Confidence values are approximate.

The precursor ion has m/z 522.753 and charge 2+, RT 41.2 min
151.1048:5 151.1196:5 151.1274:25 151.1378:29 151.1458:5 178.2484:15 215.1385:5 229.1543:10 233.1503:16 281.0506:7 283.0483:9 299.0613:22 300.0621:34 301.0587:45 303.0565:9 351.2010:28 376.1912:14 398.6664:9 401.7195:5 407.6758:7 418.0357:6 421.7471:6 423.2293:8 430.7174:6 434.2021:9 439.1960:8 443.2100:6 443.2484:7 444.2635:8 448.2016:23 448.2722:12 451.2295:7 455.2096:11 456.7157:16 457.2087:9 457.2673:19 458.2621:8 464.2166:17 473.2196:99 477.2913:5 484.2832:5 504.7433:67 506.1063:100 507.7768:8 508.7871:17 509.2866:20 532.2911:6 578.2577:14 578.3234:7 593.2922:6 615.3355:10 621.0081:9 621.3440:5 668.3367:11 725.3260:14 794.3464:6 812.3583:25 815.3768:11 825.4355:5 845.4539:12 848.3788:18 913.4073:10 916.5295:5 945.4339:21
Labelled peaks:
* 473.2196 = y8++
* 812.3583 = b7+
* 448.2016 = b8-H2O++
* 945.4339 = y8+
* 848.3788 = y7+
* 464.2166 = y8-H2O++
* 233.1503 = y2+
* 578.2577 = b5+
* 725.3260 = b6+
* 913.4073 = b8+
* 457.2087 = b8++
* 794.3464 = b7-H2O+
* 215.1385 = y2-H2O+
Top hit: VPDEHFSTL 99%
Formula: C47H69N11O16
Explained intensity: 28%
Protein match: Protein cholesin (CHLSN, Q9BRJ6)
Residues: 136-144
Observed mass: 1043.491 Da
Residues whose order the peaks leave open: D3-H5

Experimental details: Organism: Homo sapiens. Was there a digestion step? No, the peptides were measured without protease treatment. Fragmentation: CID.